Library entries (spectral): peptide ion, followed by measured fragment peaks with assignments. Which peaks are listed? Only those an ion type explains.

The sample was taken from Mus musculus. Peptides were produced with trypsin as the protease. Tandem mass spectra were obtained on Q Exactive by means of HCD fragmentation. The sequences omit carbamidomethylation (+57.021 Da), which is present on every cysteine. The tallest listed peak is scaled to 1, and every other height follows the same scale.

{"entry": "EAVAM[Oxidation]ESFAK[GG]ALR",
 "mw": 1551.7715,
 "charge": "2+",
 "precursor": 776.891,
 "mz_array": [1182.602, 1035.550, 906.522, 672.414, 359.238, 201.087, 175.119],
 "intensity_array": [1.00, 0.40, 0.40, 0.14, 0.15, 0.23, 0.35],
 "annotation": ["y9+", "y8+", "y7+", "y5+", "y3+", "b2+", "y1+"]}
Estimated probability: 0.99